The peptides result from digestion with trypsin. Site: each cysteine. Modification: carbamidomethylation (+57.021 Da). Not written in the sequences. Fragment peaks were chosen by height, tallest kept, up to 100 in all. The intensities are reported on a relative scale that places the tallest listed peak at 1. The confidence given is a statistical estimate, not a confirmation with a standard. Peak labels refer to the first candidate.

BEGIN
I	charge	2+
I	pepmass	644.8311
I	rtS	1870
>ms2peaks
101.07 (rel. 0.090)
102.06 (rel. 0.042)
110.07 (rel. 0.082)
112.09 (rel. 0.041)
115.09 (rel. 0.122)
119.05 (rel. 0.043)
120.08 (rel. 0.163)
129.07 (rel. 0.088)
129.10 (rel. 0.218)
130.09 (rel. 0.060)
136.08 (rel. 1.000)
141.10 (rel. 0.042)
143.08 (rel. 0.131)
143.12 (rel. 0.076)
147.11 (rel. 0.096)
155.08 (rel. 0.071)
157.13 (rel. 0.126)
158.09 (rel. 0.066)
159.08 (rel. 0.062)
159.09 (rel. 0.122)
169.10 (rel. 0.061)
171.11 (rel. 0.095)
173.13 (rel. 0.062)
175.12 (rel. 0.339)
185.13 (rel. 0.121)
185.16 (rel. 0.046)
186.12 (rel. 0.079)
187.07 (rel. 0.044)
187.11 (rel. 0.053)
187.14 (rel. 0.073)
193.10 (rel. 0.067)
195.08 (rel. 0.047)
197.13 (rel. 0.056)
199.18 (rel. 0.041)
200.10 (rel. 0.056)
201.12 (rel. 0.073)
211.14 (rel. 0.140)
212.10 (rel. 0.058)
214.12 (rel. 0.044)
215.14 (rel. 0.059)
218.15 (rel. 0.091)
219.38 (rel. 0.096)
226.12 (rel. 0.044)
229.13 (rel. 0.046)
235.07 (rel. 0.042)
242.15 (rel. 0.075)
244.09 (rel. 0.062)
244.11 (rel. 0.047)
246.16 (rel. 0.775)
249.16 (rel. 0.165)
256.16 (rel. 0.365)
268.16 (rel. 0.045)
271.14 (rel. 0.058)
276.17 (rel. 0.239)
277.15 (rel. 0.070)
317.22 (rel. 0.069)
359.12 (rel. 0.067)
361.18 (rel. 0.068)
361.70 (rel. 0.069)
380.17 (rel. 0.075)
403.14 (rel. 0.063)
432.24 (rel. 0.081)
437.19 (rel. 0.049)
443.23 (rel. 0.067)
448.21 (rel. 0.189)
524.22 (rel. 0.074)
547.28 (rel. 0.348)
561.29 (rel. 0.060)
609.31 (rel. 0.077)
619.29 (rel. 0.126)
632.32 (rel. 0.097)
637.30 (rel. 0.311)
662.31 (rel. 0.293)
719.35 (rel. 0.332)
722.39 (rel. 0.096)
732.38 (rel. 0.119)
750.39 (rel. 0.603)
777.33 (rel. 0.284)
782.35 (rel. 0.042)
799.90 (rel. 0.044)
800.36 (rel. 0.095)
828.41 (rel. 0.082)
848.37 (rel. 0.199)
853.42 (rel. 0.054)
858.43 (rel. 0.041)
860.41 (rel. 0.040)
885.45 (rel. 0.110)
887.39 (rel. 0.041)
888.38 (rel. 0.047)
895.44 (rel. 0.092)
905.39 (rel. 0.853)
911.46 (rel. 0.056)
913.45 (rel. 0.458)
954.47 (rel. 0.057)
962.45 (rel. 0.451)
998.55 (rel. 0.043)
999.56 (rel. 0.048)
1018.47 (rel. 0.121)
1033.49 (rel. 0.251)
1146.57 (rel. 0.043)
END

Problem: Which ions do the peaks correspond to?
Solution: y1 +K at 147.11, y2 +A at 218.15, y3 +V at 317.22, y4 +D at 432.24, y5 +E at 561.29, y6 +A at 632.32, y7 +S at 719.35, y9 +GW at 962.45, y10 +A at 1033.49, y11 +L at 1146.57, y12^2 +A at 609.31, b2 +AA at 143.08, b3 +L at 256.16, y1-H2O at 129.10, y1-NH3 at 130.09, y2-NH3 at 201.12, a2 at 115.09, imm. E at 102.06, imm. W at 159.09

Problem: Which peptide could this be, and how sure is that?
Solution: AALAGWSAEDVAK (secure)

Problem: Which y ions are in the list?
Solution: y1, y2, y3, y4, y5, y6, y7, y9, y10, y11 and y12.

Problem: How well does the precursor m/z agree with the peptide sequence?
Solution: Expected m/z 644.8302; deviation +1.3 ppm.